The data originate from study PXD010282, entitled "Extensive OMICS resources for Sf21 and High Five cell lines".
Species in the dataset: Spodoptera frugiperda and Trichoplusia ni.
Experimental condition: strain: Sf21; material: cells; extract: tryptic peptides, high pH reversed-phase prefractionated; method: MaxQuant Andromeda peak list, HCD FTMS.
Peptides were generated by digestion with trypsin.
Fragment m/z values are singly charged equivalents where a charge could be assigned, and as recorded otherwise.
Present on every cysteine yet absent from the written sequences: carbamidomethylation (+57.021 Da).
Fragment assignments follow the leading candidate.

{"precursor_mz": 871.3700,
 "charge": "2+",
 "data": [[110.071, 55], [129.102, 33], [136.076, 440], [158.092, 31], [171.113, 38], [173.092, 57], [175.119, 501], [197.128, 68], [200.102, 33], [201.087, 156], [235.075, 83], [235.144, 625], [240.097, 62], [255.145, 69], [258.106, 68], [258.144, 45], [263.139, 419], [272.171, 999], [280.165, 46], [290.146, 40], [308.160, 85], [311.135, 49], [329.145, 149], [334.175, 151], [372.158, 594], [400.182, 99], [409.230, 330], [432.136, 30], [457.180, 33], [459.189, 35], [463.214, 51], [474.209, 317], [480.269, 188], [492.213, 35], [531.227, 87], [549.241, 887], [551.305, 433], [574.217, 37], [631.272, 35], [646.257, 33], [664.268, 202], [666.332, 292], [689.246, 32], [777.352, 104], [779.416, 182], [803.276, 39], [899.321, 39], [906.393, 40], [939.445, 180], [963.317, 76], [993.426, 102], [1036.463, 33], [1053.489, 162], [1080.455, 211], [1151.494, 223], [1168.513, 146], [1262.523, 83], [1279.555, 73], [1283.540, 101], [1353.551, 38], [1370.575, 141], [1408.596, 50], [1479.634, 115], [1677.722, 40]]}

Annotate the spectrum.
immonium H	110.07
y1-NH3+	158.09
y1+	175.12
a2+	197.13
internal M[Oxidation]S	235.08
y2-NH3+	255.15
internal DAA	258.11
y2+	272.17
b3-CH4SO+	308.16
b3+	372.16
y3+	409.23
internal SDDN	432.14
b4+	459.19
y4+	480.27
y5+	551.31
b5+	574.22
y6+	666.33
b6+	689.25
y7+	779.42
b8-CH4SO+	899.32
y8+	939.45
b8+	963.32
y9-NH3+	1036.46
y9+	1053.49
y10-NH3+	1151.49
y10+	1168.51
y11+	1283.54
y12-NH3+	1353.55
y12+	1370.58

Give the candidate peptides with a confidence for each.
[Gln->pyro-Glu]-QIM[Oxidation]SDDNCLDAAHPR (secure)